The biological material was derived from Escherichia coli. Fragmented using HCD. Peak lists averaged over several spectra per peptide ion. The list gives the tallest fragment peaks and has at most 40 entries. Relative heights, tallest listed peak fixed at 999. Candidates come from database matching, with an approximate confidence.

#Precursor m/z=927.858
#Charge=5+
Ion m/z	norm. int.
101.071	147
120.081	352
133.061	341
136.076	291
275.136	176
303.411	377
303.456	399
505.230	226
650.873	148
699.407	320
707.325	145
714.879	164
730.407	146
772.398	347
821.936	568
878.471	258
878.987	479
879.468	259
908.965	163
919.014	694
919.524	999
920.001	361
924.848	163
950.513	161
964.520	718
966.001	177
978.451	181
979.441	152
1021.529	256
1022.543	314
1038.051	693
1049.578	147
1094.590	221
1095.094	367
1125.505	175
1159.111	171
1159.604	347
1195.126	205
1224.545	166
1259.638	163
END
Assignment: GSQM[+15.9949]QDLTQPQHINTM[+15.9949]LYEAELFATLVDEHLVNHPGLAVSR (very likely)
PTMs: oxidation on M4 and oxidation on M16
Explained intensity: 53%
Bond coverage: 12 of 40
Residues whose order the peaks leave open: G1-L17, Y18-A20, A24-T25, E29-L31, N33-H34, P35-R41
Peak assignments: 101.071 imm Q, 120.081 imm F, 136.076 imm Y, 699.407 y7, 714.879 y13++, 772.398 y14++, 821.936 y15++, 878.471 y16++, 878.987 y16++ 13C, 920.001 y17-H2O++, 950.513 y9, 964.520 y18++, 978.451 b17++, 1038.051 y19++, 1049.578 y10, 1094.590 y20++, 1095.094 y20++ 13C, 1159.111 y21++, 1159.604 y21++ 13C, 1224.545 b21++